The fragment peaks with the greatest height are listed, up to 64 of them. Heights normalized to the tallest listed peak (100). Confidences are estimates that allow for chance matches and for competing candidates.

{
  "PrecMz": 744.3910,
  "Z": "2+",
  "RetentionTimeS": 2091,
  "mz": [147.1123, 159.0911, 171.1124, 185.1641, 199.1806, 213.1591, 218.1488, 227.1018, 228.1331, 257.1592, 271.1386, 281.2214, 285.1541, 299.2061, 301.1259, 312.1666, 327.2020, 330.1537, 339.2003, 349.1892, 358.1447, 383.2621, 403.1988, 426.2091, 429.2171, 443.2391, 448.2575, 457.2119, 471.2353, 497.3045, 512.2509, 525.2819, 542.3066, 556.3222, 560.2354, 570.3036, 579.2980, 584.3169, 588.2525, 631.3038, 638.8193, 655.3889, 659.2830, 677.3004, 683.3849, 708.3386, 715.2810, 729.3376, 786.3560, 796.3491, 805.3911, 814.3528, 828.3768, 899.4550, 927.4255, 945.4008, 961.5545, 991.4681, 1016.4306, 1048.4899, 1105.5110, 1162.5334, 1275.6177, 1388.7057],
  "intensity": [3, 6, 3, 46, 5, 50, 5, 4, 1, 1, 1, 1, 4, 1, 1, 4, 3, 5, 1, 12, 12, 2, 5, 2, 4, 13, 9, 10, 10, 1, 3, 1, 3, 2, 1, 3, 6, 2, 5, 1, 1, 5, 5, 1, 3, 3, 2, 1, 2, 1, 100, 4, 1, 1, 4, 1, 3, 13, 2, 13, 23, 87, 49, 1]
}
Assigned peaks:
147.11: y1 +K
218.15: y2 +A
349.19: y3 +M
448.26: y4 +V
579.30: y5 +M
708.34: y6 +E
805.39: y7 +P
403.20: y7^2
991.47: y8 +W
1048.49: y9 +G
1105.51: y10 +G
1162.53: y11 +G
1275.62: y12 +L
1388.71: y13 +L
213.16: b2 +VL
383.26: b4 +LG
497.30: b6 +GG
683.38: b7 +W
185.16: a2
655.39: a7
171.11: internal-LG
227.10: internal-PE
228.13: internal-LGG
285.15: internal-LGGG
301.13: internal-GGW
457.21: internal-PEMV
588.25: internal-PEMVM
659.28: internal-PEMVMA
159.09: Imm-W
Best hit: VLLGGGWPEMVMAK
Estimated probability: 99%
Chemical formula: C68H110N16O17S2; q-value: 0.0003; Precursor neutral mass: 1486.767 Da; Residues the ladder does not order: none

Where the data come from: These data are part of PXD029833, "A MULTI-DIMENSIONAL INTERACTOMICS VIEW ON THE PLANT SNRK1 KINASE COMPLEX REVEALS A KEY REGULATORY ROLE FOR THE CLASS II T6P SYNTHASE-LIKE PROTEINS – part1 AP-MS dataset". The sample was obtained from Arabidopsis thaliana. Cleavage enzyme: trypsin.